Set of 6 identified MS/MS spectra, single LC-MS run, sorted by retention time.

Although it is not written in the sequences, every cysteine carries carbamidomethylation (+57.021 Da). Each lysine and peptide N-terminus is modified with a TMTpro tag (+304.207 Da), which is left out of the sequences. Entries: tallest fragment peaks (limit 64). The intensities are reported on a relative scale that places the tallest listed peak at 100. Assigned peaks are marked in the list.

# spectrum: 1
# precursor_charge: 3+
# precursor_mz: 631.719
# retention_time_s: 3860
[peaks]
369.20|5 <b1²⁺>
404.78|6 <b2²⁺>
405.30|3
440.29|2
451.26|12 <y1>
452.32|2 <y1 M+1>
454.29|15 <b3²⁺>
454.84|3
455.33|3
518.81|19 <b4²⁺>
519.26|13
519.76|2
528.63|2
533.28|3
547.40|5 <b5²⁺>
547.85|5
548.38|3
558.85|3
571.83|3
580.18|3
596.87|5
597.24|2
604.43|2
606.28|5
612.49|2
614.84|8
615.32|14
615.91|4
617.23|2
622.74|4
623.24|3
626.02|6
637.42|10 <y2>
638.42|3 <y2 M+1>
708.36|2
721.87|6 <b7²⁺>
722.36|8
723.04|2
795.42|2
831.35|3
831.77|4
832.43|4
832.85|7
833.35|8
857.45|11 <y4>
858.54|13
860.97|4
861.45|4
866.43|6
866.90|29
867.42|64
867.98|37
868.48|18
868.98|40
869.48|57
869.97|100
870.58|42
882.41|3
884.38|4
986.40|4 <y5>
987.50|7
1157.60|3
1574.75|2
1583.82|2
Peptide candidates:
  KAVEGYWK (probable)
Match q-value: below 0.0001 | Protein's organism: Streptomyces formicae | Stretches of unproven order: none

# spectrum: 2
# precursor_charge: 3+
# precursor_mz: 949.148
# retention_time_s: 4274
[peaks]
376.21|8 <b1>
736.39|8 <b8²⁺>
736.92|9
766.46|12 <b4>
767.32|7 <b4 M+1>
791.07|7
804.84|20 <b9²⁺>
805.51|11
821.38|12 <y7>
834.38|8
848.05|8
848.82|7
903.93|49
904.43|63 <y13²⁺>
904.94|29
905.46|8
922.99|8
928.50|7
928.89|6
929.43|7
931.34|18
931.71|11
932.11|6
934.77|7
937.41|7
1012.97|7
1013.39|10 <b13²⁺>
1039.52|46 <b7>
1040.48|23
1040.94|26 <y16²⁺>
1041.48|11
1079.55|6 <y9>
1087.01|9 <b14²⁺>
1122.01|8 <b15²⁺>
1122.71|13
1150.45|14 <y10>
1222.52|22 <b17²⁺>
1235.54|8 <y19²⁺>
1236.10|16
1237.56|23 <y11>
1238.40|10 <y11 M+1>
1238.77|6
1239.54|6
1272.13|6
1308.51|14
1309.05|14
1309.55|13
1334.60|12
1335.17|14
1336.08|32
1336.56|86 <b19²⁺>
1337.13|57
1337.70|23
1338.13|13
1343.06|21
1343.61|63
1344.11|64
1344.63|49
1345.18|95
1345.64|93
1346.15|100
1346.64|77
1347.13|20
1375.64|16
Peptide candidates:
  AFNEGTDKHSAEEFAAELDR (secure)
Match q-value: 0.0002 | Protein's organism: Streptomyces formicae | Stretches of unproven order: F2-E4, G5-D7, A16-E17, L18-D19

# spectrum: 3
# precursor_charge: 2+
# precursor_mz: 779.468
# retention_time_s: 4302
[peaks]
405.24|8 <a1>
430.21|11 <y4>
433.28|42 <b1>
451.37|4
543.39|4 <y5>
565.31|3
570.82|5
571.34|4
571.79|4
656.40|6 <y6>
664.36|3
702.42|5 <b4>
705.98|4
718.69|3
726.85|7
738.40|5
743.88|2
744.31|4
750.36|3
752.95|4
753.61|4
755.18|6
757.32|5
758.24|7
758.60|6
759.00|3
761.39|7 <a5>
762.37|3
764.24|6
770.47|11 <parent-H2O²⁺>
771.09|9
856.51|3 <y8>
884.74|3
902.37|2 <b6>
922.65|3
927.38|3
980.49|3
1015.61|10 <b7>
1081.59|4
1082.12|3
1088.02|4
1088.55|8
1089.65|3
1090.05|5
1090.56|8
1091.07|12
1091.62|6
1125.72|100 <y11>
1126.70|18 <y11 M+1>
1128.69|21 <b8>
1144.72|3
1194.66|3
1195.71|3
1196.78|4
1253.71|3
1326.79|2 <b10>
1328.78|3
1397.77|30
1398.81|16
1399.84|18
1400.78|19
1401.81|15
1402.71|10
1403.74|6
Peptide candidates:
  QPTASILLPTGR (secure)
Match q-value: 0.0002 | Protein's organism: Streptomyces formicae | Stretches of unproven order: P2-A4, S5-I6, P9-T10, G11-R12

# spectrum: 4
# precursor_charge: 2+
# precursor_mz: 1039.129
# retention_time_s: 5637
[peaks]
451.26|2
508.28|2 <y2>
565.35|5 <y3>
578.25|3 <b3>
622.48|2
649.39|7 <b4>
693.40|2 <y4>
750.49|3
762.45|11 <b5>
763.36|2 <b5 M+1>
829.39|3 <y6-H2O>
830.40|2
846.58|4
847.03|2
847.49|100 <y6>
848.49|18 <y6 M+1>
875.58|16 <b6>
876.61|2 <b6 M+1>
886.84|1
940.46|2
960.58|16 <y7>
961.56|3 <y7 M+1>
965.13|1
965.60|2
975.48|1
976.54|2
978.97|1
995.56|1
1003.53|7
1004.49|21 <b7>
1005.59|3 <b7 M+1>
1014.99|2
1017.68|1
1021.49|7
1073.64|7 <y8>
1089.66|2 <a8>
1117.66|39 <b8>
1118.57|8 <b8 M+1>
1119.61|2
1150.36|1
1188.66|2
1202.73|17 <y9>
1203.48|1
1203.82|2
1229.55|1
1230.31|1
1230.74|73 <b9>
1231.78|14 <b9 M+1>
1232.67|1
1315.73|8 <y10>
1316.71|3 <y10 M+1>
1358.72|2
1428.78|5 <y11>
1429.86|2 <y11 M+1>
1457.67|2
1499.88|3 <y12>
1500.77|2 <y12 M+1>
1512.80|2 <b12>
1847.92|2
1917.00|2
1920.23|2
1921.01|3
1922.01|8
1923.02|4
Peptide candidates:
  SSVALLELLPGQGGK (secure)
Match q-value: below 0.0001 | Protein's organism: Streptomyces formicae | Stretches of unproven order: S1-V3, P10-G11, G14-K15

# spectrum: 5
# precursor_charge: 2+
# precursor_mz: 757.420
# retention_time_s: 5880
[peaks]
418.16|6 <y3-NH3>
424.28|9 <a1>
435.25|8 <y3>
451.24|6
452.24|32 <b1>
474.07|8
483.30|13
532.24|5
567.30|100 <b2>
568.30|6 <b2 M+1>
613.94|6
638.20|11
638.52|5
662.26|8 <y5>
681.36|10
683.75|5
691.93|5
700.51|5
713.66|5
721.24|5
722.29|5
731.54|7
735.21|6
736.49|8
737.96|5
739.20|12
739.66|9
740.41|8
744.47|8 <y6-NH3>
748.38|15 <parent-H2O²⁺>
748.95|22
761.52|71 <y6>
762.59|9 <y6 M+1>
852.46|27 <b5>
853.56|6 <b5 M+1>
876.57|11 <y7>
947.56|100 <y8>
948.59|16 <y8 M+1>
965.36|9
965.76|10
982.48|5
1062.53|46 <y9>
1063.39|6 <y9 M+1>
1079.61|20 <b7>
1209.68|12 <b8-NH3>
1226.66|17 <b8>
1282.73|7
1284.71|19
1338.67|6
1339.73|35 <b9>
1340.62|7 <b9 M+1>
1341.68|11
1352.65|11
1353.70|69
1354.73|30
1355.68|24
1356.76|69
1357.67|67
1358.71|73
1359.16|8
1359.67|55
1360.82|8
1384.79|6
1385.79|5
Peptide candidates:
  FDADVINFLR (secure)
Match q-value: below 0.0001 | Protein's organism: Streptomyces formicae | Stretches of unproven order: I6-N7

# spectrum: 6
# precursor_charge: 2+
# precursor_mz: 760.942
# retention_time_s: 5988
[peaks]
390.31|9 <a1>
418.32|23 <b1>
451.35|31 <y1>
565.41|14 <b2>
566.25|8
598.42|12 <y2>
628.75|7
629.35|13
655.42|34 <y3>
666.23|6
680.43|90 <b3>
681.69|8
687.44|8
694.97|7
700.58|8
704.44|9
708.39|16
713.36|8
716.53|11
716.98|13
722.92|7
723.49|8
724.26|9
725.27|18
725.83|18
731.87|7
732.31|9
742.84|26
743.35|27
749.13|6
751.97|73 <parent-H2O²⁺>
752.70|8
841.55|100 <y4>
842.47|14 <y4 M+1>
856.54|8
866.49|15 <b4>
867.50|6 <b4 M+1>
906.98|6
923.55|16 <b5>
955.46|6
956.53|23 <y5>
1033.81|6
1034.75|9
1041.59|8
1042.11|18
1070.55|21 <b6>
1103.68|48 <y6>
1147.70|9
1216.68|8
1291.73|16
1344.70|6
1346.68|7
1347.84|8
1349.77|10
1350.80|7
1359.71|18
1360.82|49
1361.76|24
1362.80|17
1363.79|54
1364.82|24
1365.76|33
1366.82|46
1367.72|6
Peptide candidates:
  LFDWGFK (secure)
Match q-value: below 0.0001 | Protein's organism: Streptomyces formicae | Stretches of unproven order: none

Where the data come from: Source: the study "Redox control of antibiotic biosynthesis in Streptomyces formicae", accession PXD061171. Sample origin: Streptomyces formicae. Experimental condition: material: whole-cell biomass; medium: SFM agar; time: 5 days growth. Enzyme: trypsin. Instrument: Orbitrap Eclipse; fragmentation: CID. Fragments were measured at unit resolution, so match them within 0.5 m/z.